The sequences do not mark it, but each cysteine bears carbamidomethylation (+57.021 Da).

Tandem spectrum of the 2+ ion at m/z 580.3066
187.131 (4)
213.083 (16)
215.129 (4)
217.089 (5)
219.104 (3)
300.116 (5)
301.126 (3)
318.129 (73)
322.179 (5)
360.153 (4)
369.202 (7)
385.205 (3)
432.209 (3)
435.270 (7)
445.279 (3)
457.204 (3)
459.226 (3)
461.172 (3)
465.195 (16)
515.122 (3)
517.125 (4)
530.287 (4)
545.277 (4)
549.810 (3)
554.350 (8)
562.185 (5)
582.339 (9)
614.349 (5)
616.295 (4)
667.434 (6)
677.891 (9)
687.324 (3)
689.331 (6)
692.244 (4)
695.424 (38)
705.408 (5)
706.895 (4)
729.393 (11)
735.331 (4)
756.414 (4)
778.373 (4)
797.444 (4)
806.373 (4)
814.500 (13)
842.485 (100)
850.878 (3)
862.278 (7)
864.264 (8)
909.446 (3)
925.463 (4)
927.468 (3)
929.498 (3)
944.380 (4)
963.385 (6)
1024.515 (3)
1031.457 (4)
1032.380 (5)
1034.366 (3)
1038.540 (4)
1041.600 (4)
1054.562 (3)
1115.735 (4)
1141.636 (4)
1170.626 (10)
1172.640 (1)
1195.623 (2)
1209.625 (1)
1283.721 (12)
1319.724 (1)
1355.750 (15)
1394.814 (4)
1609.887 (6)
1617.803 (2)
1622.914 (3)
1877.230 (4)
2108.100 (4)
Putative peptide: HALLFIFPDS
Reliability: near certain
Competing matches: -
Molecular formula: C57H82N12O14; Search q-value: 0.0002; Precursor neutral mass: 1158.599 Da; Order taken from the database: H1-L3, P8-D9
Peaks accounted for:
mz,ion
318.129,y3
465.195,y4
322.179,b3
435.270,b4
582.339,b5
695.424,b6
842.485,b7
1054.562,b9
300.116,y3-18
554.350,a5
667.434,a6
814.500,a7
213.083,internal PD
360.153,internal FPD
445.279,internal ALLF

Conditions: Sample organism: Klebsiella pneumoniae subsp. pneumoniae KP5-1. Digested with trypsin. MS used: TripleTOF 5600.